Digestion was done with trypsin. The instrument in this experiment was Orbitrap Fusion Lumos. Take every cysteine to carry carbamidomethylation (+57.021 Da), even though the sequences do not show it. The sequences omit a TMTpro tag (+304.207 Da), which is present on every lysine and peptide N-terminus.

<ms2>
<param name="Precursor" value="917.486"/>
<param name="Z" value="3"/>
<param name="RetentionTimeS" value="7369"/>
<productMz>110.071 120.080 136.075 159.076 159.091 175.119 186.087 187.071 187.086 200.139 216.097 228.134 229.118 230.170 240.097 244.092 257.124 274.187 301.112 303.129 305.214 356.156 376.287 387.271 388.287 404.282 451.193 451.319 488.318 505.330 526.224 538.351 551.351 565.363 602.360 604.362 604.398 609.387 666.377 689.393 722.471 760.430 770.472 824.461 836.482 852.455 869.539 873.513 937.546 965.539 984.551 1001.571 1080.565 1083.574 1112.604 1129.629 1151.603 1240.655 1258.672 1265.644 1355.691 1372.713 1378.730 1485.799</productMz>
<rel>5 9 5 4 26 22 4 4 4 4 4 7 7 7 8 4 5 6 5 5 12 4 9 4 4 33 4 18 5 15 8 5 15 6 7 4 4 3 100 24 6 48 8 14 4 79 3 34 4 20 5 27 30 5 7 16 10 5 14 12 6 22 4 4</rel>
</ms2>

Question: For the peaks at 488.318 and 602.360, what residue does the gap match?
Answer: Difference 114.042, in line with asparagine (N) (residue mass 114.043).

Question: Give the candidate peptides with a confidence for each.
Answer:
1) VFDWIDANLNEQQIASNTLVR | 99%

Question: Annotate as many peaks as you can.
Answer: 120.080 (imm(F)), 159.076 (int. AS), 159.091 (imm(W)), 175.119 (y1), 186.087 (int. AN), 187.071 (int. DA), 200.139 (int. NL-CO), 216.097 (int. NT), 228.134 (int. NL), 229.118 (int. ID), 244.092 (int. NE), 257.124 (int. QQ), 274.187 (y2), 301.112 (int. DAN), 303.129 (int. SNT), 305.214 (whole tag), 376.287 (a1), 387.271 (y3), 404.282 (b1), 488.318 (y4), 551.351 (b2), 602.360 (y5), 666.377 (b3), 689.393 (y6), 760.430 (y7), 824.461 (a4), 852.455 (b4), 873.513 (y8), 937.546 (a5), 965.539 (b5), 984.551 (y9-NH3), 1001.571 (y9), 1080.565 (b6), 1112.604 (y10-NH3), 1129.629 (y10), 1151.603 (b7), 1240.655 (y11-H2O), 1258.672 (y11), 1265.644 (b8), 1355.691 (y12-NH3), 1372.713 (y12), 1378.730 (b9), 1485.799 (y13)

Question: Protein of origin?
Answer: Eukaryotic translation initiation factor 4 gamma 1 (Eif4g1, Q6NZJ6), residues 1460 to 1480.